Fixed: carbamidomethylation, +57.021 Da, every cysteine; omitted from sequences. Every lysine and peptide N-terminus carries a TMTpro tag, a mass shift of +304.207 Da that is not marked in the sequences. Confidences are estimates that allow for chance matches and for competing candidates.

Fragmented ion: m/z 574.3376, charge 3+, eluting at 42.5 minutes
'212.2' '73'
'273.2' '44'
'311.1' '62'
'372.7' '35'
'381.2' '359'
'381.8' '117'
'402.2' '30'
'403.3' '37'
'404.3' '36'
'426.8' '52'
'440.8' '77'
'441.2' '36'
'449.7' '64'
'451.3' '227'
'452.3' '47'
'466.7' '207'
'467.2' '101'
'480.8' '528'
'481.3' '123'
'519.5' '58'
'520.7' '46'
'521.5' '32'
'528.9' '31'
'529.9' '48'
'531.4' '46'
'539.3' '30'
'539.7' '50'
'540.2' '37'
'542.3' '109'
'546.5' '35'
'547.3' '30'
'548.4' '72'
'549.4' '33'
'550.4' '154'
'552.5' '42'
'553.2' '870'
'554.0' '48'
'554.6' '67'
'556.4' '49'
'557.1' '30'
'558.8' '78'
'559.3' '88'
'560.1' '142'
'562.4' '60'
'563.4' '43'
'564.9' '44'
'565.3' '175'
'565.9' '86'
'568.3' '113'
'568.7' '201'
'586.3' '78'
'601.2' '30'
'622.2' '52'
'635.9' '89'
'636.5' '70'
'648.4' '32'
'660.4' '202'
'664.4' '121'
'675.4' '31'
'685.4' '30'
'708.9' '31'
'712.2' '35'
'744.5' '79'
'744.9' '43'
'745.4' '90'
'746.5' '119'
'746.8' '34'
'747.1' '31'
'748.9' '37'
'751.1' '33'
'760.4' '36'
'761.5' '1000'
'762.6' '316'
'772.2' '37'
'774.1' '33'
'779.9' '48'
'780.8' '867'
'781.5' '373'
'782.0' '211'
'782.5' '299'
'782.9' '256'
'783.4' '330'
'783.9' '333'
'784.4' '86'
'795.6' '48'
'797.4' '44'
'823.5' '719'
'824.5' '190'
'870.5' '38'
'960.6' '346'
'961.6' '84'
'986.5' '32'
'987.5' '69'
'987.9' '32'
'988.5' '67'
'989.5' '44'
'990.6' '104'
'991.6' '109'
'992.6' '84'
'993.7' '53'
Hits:
* QAGVYHPNVK (99%)
Mods: only the fixed ones
Calculated monoisotopic mass: 1719.9917 Da
Intensity explained: 37%
Organism: Homo sapiens
Neutral mass: 1719.991 Da
Order taken from the database: Q1-V4
Labelled peaks:
| m/z | ion |
|---|---|
| 451.3 | y1 |
| 550.4 | y2 |
| 664.4 | y3 |
| 761.5 | y4 |
| 381.2 | y4^2+ |
| 531.4 | y6^2+ |
| 660.4 | b4 |
| 823.5 | b5 |
| 960.6 | b6 |
| 480.8 | b6^2+ |
| 635.9 | b9^2+ |
| 744.5 | y4-17 |
| 568.7 | p-18^3+ |
| 452.3 | y1 13C |
| 762.6 | y4 13C |
| 824.5 | b5 13C |
| 961.6 | b6 13C |

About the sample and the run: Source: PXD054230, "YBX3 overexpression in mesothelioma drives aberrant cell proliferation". The sample analysed here came from Homo sapiens. Proteins were digested with trypsin. Acquired on Orbitrap Fusion Lumos with CID. Expect fragment mass errors of up to 0.5 m/z.